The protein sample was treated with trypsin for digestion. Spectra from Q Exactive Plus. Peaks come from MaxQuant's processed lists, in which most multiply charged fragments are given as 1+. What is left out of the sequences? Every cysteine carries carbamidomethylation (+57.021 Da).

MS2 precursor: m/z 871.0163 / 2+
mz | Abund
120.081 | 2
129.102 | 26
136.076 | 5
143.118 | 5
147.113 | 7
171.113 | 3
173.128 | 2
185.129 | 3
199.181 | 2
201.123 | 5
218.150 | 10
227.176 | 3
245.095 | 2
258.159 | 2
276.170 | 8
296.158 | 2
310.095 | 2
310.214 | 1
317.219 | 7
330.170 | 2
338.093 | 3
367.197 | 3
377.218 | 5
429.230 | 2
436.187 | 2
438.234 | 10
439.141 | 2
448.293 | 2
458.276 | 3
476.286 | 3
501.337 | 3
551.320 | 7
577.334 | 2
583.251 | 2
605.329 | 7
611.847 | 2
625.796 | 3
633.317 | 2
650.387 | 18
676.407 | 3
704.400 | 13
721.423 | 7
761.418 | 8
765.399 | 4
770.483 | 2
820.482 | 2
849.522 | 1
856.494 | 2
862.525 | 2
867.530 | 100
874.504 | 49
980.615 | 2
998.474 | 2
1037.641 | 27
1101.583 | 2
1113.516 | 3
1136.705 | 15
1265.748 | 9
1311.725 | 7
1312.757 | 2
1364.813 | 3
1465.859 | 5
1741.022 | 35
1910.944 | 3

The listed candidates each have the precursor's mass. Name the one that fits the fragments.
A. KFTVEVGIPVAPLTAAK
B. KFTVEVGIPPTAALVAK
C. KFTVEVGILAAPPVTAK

B, i.e. KFTVEVGIPPTAALVAK. Number of matched b and y ions: 18 for A, 20 for B and 16 for C.

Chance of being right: 99%
Peak assignments: 867.53 = y_9; 874.50 = b_8; 1741.02 = prec; 1037.64 = y_11; 129.10 = y_1-H2O; 1136.71 = y_12; 704.40 = b_6; 438.23 = int. PPTAA; 218.15 = y_2; 1265.75 = y_13; 276.17 = b_2; 761.42 = b_7; 605.33 = b_5; 551.32 = int. PPTAAL; 1311.73 = b_13; 317.22 = y_3; 147.11 = y_1; 1465.86 = y_15; 143.12 = int. GI-CO; 201.12 = y_2-NH3; 377.22 = b_3; 171.11 = int. GI; 185.13 = int. AL; 476.29 = b_4; 458.28 = b_4-H2O; 367.20 = int. PPTA; 501.34 = y_5; 1364.81 = y_14; 676.41 = a_6; 120.08 = imm. F; 856.49 = b_8-H2O; 611.85 = b_12-H2O^2; 448.29 = a_4; 980.62 = y_10; 577.33 = a_5; 258.16 = b_2-H2O; 296.16 = int. PPT; 770.48 = y_8; 849.52 = y_9-H2O